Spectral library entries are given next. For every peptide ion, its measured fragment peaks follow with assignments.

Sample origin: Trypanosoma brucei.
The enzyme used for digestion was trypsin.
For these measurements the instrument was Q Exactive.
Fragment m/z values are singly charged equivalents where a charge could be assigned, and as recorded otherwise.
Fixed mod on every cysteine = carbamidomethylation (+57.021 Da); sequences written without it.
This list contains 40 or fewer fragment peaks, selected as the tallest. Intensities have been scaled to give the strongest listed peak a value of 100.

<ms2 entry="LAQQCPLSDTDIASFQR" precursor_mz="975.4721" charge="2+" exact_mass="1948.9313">
<peaks>
<Peak peak_mz="101.072" rel="15" ann="immonium Q"/>
<Peak peak_mz="129.066" rel="4"/>
<Peak peak_mz="146.092" rel="6"/>
<Peak peak_mz="157.133" rel="5" ann="a2"/>
<Peak peak_mz="171.149" rel="4"/>
<Peak peak_mz="175.119" rel="12" ann="y1"/>
<Peak peak_mz="183.149" rel="4"/>
<Peak peak_mz="185.129" rel="7" ann="b2"/>
<Peak peak_mz="200.103" rel="5" ann="internal-AQ"/>
<Peak peak_mz="239.114" rel="4"/>
<Peak peak_mz="240.098" rel="6"/>
<Peak peak_mz="257.124" rel="16" ann="internal-QQ"/>
<Peak peak_mz="289.096" rel="7" ann="internal-QC"/>
<Peak peak_mz="303.178" rel="3" ann="y2"/>
<Peak peak_mz="313.187" rel="15" ann="b3"/>
<Peak peak_mz="328.161" rel="5" ann="internal-AQQ"/>
<Peak peak_mz="330.215" rel="8"/>
<Peak peak_mz="400.129" rel="7"/>
<Peak peak_mz="413.203" rel="3" ann="internal-PLSD"/>
<Peak peak_mz="441.245" rel="11" ann="b4"/>
<Peak peak_mz="458.272" rel="4"/>
<Peak peak_mz="537.280" rel="12" ann="y4"/>
<Peak peak_mz="601.278" rel="8" ann="b5"/>
<Peak peak_mz="608.315" rel="17" ann="y5"/>
<Peak peak_mz="675.334" rel="3" ann="y12(2+)"/>
<Peak peak_mz="721.403" rel="11" ann="y6"/>
<Peak peak_mz="810.883" rel="3"/>
<Peak peak_mz="836.427" rel="6" ann="y7"/>
<Peak peak_mz="858.639" rel="5"/>
<Peak peak_mz="905.452" rel="5"/>
<Peak peak_mz="937.479" rel="9" ann="y8"/>
<Peak peak_mz="938.469" rel="4"/>
<Peak peak_mz="1052.499" rel="13" ann="y9"/>
<Peak peak_mz="1139.531" rel="26" ann="y10"/>
<Peak peak_mz="1252.607" rel="6" ann="y11"/>
<Peak peak_mz="1331.654" rel="3" ann="y12-H2O"/>
<Peak peak_mz="1349.672" rel="100" ann="y12"/>
<Peak peak_mz="1509.693" rel="18" ann="y13"/>
<Peak peak_mz="1747.806" rel="12" ann="y15-H2O"/>
<Peak peak_mz="2350.109" rel="10"/>
</peaks>
</ms2>
Estimated probability: 0.99

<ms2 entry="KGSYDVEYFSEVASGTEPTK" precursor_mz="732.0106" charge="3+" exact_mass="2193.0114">
<peaks>
<Peak peak_mz="101.072" rel="29"/>
<Peak peak_mz="102.056" rel="32" ann="immonium E"/>
<Peak peak_mz="120.081" rel="81" ann="immonium F"/>
<Peak peak_mz="129.103" rel="29" ann="y1-H2O"/>
<Peak peak_mz="130.087" rel="13" ann="y1-NH3"/>
<Peak peak_mz="136.076" rel="69" ann="immonium Y"/>
<Peak peak_mz="147.113" rel="31" ann="y1"/>
<Peak peak_mz="158.093" rel="18"/>
<Peak peak_mz="186.088" rel="13"/>
<Peak peak_mz="200.103" rel="14"/>
<Peak peak_mz="217.081" rel="15" ann="internal-SE"/>
<Peak peak_mz="233.129" rel="12"/>
<Peak peak_mz="258.145" rel="15" ann="internal-VAS"/>
<Peak peak_mz="261.124" rel="17"/>
<Peak peak_mz="276.155" rel="19"/>
<Peak peak_mz="314.147" rel="16"/>
<Peak peak_mz="345.214" rel="77" ann="y3"/>
<Peak peak_mz="375.224" rel="15"/>
<Peak peak_mz="541.280" rel="17"/>
<Peak peak_mz="632.326" rel="44" ann="y6"/>
<Peak peak_mz="650.314" rel="16" ann="b6"/>
<Peak peak_mz="688.310" rel="23"/>
<Peak peak_mz="719.359" rel="86" ann="y7"/>
<Peak peak_mz="772.385" rel="14" ann="y8-H2O"/>
<Peak peak_mz="779.358" rel="59" ann="b7"/>
<Peak peak_mz="790.395" rel="100" ann="y8"/>
<Peak peak_mz="845.477" rel="26"/>
<Peak peak_mz="889.466" rel="29" ann="y9"/>
<Peak peak_mz="916.515" rel="32"/>
<Peak peak_mz="942.422" rel="72" ann="b8"/>
<Peak peak_mz="1045.556" rel="29"/>
<Peak peak_mz="1088.574" rel="14"/>
<Peak peak_mz="1089.488" rel="34" ann="b9"/>
<Peak peak_mz="1105.543" rel="14" ann="y11"/>
<Peak peak_mz="1158.504" rel="27" ann="b10-H2O"/>
<Peak peak_mz="1173.614" rel="12"/>
<Peak peak_mz="1287.555" rel="18" ann="b11-H2O"/>
<Peak peak_mz="1305.567" rel="35" ann="b11"/>
<Peak peak_mz="1463.802" rel="53"/>
<Peak peak_mz="1866.975" rel="28"/>
</peaks>
</ms2>
Estimated probability: 0.99

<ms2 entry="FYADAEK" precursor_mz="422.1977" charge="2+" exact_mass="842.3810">
<peaks>
<Peak peak_mz="102.056" rel="4" ann="immonium E"/>
<Peak peak_mz="103.055" rel="2"/>
<Peak peak_mz="110.072" rel="12"/>
<Peak peak_mz="120.081" rel="100" ann="immonium F"/>
<Peak peak_mz="129.102" rel="23" ann="y1-H2O"/>
<Peak peak_mz="130.087" rel="7" ann="y1-NH3"/>
<Peak peak_mz="136.076" rel="58" ann="immonium Y"/>
<Peak peak_mz="147.113" rel="14" ann="y1"/>
<Peak peak_mz="157.133" rel="3"/>
<Peak peak_mz="159.077" rel="3" ann="internal-AD-CO"/>
<Peak peak_mz="175.119" rel="11"/>
<Peak peak_mz="183.113" rel="5"/>
<Peak peak_mz="187.071" rel="4" ann="internal-AD"/>
<Peak peak_mz="201.087" rel="4" ann="internal-AE"/>
<Peak peak_mz="201.124" rel="4"/>
<Peak peak_mz="209.104" rel="4"/>
<Peak peak_mz="240.135" rel="4"/>
<Peak peak_mz="247.108" rel="3"/>
<Peak peak_mz="258.108" rel="8" ann="internal-ADA"/>
<Peak peak_mz="258.144" rel="10" ann="y2-H2O"/>
<Peak peak_mz="276.155" rel="7" ann="y2"/>
<Peak peak_mz="283.144" rel="42" ann="a2"/>
<Peak peak_mz="311.140" rel="3" ann="b2"/>
<Peak peak_mz="316.113" rel="3" ann="internal-DAE"/>
<Peak peak_mz="322.133" rel="2"/>
<Peak peak_mz="340.145" rel="3"/>
<Peak peak_mz="347.193" rel="19" ann="y3"/>
<Peak peak_mz="350.134" rel="5" ann="internal-YAD"/>
<Peak peak_mz="387.150" rel="4" ann="internal-ADAE"/>
<Peak peak_mz="462.219" rel="10" ann="y4"/>
<Peak peak_mz="487.300" rel="2"/>
<Peak peak_mz="533.257" rel="50" ann="y5"/>
<Peak peak_mz="550.222" rel="4"/>
<Peak peak_mz="616.346" rel="3"/>
<Peak peak_mz="617.322" rel="3"/>
<Peak peak_mz="659.373" rel="4"/>
<Peak peak_mz="696.320" rel="29" ann="y6"/>
<Peak peak_mz="730.408" rel="3"/>
<Peak peak_mz="731.369" rel="3"/>
<Peak peak_mz="795.384" rel="7"/>
</peaks>
</ms2>
Estimated probability: 0.99